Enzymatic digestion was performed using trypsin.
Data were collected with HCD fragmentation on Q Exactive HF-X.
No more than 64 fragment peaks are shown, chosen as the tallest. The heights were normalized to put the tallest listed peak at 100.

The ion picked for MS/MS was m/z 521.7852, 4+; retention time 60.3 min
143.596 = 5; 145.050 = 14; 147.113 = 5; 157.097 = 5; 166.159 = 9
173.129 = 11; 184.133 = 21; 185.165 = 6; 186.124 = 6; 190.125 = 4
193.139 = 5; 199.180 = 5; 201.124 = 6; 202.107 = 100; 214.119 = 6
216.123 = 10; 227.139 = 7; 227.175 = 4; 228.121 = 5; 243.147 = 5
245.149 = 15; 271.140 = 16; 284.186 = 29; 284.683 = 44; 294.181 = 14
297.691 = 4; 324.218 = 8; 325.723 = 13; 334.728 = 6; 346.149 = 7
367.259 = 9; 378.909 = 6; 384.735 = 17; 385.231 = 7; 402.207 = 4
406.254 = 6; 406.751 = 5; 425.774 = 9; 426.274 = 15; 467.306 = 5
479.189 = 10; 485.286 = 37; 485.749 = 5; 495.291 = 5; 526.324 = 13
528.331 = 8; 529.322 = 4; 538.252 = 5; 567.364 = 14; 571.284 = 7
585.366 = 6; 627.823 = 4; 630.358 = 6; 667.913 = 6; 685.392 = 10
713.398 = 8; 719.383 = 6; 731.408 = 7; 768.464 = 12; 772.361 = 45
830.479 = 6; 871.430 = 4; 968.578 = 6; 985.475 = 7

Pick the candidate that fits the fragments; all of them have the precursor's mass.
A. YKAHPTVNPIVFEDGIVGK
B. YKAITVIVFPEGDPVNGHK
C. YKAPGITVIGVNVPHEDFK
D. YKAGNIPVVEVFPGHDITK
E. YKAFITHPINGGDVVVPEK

C, sequence YKAPGITVIGVNVPHEDFK. Count of matched b and y ions: 1 for A, 2 for B, 11 for C, 2 for D and 1 for E.

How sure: 99%
Fragment ions: {"147.113": "y1", "294.181": "y2", "538.252": "y4", "571.284": "y10 2+", "627.823": "y11 2+", "630.358": "b6", "713.398": "b7-H2O", "731.408": "b7", "772.361": "y6", "830.479": "b8", "871.430": "y7", "985.475": "y8"}